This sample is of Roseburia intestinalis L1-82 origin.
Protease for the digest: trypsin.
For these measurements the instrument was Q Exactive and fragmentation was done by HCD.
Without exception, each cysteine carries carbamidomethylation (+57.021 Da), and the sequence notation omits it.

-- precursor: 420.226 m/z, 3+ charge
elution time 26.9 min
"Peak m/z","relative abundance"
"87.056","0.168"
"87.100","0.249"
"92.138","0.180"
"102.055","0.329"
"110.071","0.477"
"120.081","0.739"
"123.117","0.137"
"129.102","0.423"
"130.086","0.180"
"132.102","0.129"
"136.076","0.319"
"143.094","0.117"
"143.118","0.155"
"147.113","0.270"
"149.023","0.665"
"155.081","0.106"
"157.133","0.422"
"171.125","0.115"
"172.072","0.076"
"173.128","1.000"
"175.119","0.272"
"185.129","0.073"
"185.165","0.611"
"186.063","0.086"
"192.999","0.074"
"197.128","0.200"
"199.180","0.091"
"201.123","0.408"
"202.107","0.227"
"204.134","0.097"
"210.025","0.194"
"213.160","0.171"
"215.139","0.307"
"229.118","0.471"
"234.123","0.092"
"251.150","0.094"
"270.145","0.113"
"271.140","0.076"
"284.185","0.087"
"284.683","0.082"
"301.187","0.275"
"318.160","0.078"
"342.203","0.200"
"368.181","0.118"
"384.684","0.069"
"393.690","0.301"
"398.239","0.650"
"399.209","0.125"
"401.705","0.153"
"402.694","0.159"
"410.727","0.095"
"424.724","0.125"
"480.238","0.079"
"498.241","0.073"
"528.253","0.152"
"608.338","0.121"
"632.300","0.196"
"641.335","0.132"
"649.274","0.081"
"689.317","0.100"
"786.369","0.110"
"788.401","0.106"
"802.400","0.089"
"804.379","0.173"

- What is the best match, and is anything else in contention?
  SIVGNFLEHSR
Match confidence: very strong

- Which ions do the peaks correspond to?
  175.119 -> y(1), 399.209 -> y(3), 528.253 -> y(4), 641.335 -> y(5), 788.401 -> y(6), 480.238 -> y(8)++, 201.123 -> b(2), 173.128 -> a(2), 271.140 -> internal VGN, 87.056 -> immonium N, 102.055 -> immonium E, 110.071 -> immonium H, 120.081 -> immonium F

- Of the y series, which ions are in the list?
  y1, y3, y4, y5, y6 and y8.

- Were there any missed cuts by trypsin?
  None present.

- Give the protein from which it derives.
  Polyphosphate kinase (ppk, C7GFZ0), residues 596 to 606 (other genes whose proteins hold it: 1).